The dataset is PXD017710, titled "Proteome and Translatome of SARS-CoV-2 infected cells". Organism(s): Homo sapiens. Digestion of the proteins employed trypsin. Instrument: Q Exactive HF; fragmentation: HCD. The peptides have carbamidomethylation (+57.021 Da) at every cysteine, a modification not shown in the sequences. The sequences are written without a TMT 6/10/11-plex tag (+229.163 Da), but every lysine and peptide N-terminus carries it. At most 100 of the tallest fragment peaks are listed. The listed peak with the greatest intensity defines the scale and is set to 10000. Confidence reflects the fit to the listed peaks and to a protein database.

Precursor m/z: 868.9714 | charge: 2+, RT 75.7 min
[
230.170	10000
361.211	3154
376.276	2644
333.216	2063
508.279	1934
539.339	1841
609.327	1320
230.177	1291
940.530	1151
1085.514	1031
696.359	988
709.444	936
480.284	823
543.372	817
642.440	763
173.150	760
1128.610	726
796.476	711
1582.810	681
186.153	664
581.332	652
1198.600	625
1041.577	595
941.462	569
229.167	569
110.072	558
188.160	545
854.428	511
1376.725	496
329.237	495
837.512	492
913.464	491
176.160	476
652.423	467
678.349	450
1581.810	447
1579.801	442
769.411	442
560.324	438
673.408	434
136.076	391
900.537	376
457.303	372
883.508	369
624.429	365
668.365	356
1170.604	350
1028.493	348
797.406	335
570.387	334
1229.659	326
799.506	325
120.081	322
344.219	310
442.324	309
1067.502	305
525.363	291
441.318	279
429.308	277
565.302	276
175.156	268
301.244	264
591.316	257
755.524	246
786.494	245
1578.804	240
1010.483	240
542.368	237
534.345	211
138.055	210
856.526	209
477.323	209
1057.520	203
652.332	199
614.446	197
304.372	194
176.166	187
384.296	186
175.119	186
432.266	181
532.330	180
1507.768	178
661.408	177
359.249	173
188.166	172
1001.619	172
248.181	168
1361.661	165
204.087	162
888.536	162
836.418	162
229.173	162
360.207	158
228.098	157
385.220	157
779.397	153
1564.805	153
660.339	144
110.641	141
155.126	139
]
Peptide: MFTSTGSSGLYK
How sure: 0.99
Formula: C72[13C]8H127N15[15N]2O23S; Calculated monoisotopic mass: 1735.9221 Da; Error: +3.6 ppm; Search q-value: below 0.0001; Protein match: Ubiquitin-associated domain-containing protein 2 (UBAC2, Q8NBM4); Observed mass: 1735.928 Da; Residues the ladder does not order: none
Fragment annotation: Imm-F (120.08), Imm-Y (136.08), cleaved tag (230.17), a1 (333.22), y1-NH3 (359.25), b1 (361.21), y1 (376.28), a2 (480.28), b2 (508.28), y2 (539.34), a3 (581.33), b3-H2O (591.32), b3 (609.33), y3 (652.42), a4 (668.37), b4-H2O (678.35), b4 (696.36), y4 (709.44), a5 (769.41), b5-H2O (779.40), y5 (796.48), b5 (797.41), b6-H2O (836.42), b6 (854.43), y6 (883.51), a7 (913.46), y7 (940.53), b7 (941.46), b8-H2O (1010.48), b8 (1028.49), y8 (1041.58), a9 (1057.52), b9-H2O (1067.50), b9 (1085.51), y9 (1128.61), a10 (1170.60), b10 (1198.60), y10 (1229.66), b11 (1361.66), y11 (1376.73)